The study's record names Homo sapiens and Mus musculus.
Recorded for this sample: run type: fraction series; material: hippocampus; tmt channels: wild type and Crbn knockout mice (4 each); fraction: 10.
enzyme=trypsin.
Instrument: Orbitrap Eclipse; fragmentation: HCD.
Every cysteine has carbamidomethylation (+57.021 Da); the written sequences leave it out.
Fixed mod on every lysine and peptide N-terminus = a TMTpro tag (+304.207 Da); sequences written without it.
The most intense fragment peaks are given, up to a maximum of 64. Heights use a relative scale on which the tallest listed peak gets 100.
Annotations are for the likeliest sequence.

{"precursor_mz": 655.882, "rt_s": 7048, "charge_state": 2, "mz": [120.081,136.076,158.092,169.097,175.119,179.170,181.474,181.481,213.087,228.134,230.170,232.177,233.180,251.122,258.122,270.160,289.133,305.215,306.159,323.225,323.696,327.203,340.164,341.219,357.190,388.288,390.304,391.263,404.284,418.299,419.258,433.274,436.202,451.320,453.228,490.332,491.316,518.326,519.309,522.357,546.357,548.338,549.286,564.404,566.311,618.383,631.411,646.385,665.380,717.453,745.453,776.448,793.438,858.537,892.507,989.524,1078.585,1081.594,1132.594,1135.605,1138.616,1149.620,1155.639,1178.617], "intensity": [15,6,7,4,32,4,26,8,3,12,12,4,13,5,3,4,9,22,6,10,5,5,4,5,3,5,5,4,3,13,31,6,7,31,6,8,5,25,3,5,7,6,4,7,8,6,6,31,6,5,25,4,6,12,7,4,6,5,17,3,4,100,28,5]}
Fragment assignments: Imm-F (120.08), y1-NH3 (158.09), y1 (175.12), y2-NH3 (289.13), whole tag (305.22), y2 (306.16), int. VQV (327.20), int. QVL (341.22), a1 (391.26), b1 (419.26), y3-NH3 (436.20), y3 (453.23), a2 (490.33), b2 (518.33), y4-NH3 (549.29), y4 (566.31), a3 (618.38), b3 (646.39), y5 (665.38), a4 (717.45), b4 (745.45), y6 (793.44), b5 (858.54), y7 (892.51)
Assignment: NVQVLFMR (almost certain, 99%)
PTMs: only the fixed ones
Formula: C53[13C]7H100N14[15N]2O14S
Monoisotopic mass: 1309.7501 Da
Intensity explained: 42%
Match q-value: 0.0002
From protein: 5-oxoprolinase (Oplah, Q8K010)
Location: 262-269
Neutral mass: 1309.749 Da
Order not shown by the fragments: none